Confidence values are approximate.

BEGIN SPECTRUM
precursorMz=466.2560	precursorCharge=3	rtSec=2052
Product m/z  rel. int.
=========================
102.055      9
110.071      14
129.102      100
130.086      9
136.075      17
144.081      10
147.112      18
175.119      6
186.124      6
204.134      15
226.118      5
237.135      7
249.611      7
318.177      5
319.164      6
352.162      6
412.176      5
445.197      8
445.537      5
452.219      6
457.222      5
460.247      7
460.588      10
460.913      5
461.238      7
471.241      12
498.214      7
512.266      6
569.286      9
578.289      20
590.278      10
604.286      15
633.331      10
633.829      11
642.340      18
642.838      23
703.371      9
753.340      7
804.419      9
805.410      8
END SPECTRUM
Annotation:
m/z 147.112: y1 +K
m/z 204.134: y2 +G
m/z 318.177: y3 +N
m/z 703.371: y7
m/z 804.419: y8 +T
m/z 471.241: y9 2+ +H
m/z 578.289: y11 2+ +DV
m/z 642.340: y12 2+ +K
m/z 129.102: y1-H2O
m/z 130.086: y1-NH3
m/z 186.124: y2-H2O
m/z 512.266: y10-NH3 2+
m/z 569.286: y11-H2O 2+
m/z 633.331: y12-H2O 2+
m/z 633.829: y12-NH3 2+
m/z 460.247: precursor-H2O 3+
m/z 352.162: DVH internal
m/z 110.071: imm H
m/z 642.838: y12 2+ isotope
Peptide call: LKDVHTGNTLNGK [99%]
Modified residues: none
Explained intensity: 65%
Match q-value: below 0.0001
Another precursor seems to contribute: VHNM(ox)M(ox)YENAEK, 3+, precursor 466.53. Ions: b2 237.135, y4 461.238, b4 498.214, y5 590.278, y6 753.340

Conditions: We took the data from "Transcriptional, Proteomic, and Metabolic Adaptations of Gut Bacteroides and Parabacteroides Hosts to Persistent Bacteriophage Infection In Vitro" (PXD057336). The digesting enzyme was trypsin. Precursors were fragmented using HCD; instrument: Orbitrap Exploris 480.